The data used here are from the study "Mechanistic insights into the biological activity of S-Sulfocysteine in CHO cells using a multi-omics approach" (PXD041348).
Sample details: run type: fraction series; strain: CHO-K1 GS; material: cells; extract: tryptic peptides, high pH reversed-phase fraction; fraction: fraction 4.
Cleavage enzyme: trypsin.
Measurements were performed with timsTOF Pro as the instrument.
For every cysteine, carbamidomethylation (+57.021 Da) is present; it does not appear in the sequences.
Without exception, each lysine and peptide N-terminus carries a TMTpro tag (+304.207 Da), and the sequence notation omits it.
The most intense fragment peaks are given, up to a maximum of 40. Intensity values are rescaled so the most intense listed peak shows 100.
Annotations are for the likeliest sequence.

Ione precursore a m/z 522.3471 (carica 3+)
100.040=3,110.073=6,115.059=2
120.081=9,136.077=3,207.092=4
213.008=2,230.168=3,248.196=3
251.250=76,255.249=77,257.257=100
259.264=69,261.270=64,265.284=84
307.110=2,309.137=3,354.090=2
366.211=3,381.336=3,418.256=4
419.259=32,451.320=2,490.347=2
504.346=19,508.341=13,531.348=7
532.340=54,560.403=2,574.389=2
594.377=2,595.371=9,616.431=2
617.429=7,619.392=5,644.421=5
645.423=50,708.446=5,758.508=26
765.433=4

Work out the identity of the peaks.
419.259 b1 | 451.320 y1 | 504.346 a2 | 508.341 y2 | 532.340 b2 | 595.371 y3 | 617.429 a3 | 645.423 b3 | 758.508 b4

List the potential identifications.
NIILVLSGK (near certain)

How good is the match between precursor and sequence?
The expected m/z is 522.3476, making the error -0.9 ppm.

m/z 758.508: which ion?
The annotation at m/z 758.508 is b4, which stands for the first 4 residues (NIIL), charge 1+.